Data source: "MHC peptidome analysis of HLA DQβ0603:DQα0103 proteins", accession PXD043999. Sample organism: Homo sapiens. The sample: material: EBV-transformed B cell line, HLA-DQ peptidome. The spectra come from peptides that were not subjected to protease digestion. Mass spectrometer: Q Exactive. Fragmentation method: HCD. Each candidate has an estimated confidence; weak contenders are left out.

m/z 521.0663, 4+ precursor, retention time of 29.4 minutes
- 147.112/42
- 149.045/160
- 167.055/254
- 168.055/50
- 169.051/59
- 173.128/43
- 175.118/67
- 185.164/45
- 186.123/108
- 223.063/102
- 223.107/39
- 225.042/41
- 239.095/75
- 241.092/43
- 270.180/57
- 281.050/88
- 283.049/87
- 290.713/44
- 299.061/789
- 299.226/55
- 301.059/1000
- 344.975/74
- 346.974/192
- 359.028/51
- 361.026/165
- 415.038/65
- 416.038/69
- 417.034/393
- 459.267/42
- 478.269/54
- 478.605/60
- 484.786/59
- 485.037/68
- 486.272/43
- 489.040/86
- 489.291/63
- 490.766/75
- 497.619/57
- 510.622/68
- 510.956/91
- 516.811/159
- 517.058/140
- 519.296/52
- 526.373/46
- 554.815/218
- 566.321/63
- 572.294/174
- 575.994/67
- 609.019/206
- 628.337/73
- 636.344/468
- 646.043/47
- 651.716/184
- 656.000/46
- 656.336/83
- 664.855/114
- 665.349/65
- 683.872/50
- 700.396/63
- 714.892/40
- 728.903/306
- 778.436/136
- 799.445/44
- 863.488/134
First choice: KKVGIVGKYGTRYGASLRK, 99%
Elemental formula: C94H161N29O24
Precursor mass error: +4.4 ppm
Protein: Large ribosomal subunit protein eL43 (RPL37A, P61513)
Species: Homo sapiens
Neutral mass: 2080.236 Da
Interpreted peaks: 147.112 [y1]; 270.180 [int(VGI)]; 486.272 [y13+++]; 489.040 [y18++++]; 489.291 [y18++++ isotope]; 516.811 [parent-NH3++++]; 517.058 [parent-NH3++++ isotope]; 519.296 [y14+++]; 526.373 [b5]; 554.815 [y10++]; 575.994 [y16+++]; 609.019 [y17+++]; 636.344 [y11++]; 651.716 [y18+++]; 700.396 [y12++]; 728.903 [y13++]; 778.436 [y14++]; 863.488 [y16++]